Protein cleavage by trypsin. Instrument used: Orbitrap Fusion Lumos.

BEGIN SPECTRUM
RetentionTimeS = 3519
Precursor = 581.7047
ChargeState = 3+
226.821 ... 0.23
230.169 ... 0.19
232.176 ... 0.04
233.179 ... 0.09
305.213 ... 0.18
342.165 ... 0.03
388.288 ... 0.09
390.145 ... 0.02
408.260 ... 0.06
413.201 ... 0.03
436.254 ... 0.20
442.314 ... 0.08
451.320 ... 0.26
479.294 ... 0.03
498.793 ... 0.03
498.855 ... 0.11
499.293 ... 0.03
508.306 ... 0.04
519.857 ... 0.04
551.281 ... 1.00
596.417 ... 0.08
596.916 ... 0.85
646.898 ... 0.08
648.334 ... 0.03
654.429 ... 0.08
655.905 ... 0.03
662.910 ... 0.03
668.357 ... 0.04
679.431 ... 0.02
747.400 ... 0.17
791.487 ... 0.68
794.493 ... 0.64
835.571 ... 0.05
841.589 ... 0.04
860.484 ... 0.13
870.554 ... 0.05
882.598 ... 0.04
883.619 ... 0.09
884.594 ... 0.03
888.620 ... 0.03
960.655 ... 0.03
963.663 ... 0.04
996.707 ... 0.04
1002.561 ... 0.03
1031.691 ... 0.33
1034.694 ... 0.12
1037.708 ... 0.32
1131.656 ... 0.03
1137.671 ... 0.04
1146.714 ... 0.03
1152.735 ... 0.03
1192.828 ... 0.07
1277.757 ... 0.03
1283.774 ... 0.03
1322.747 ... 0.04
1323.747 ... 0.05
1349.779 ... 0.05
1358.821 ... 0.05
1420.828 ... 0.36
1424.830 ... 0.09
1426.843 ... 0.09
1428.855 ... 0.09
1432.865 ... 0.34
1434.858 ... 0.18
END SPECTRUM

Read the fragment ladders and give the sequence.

Neutral precursor mass: 1742.092 Da, from m/z 581.7047 at charge 3+.

y series, reading in from the C-terminus, initial value water plus a proton (19.018):
y1 451.320: +432.302 = K(+304.21)
y2 883.619: +432.299 = K(+304.21)
y3 996.707: +113.088 = L/I
y5 1192.828: +196.121 = a mass that would fit P + V
Delta (MH+ - last y): 550.27 = a mass that would fit D + M, after taking off the terminal +304.21

b ladder as read from the N-terminus, with a proton (1.007) as the base:
b1 436.254: +435.247 = M with the terminal +304.21
b2 551.281: +115.027 = D
b3 648.334: +97.053 = P
b4 747.400: +99.066 = V
b5 860.484: +113.084 = L/I
From the final b ion to the full peptide (MH+, water subtracted): 864.60 = a gap consistent with K(+304.21) + K(+304.21)

Spectrum assigned to (tmtpro)-MDPVIK(tmtpro)K(tmtpro) (calc. 1742.095 Da). These steps cannot tell L from I.

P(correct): 99%
Fragment annotation:
mz,ion
305.213,tag ion
408.260,a_1
436.254,b_1
442.314,y_2 2+
451.320,y_1
498.855,y_3 2+
551.281,b_2
596.916,y_5 2+
646.898,b_6 2+
648.334,b_3
654.429,y_6 2+
747.400,b_4
860.484,b_5
883.619,y_2
996.707,y_3
1192.828,y_5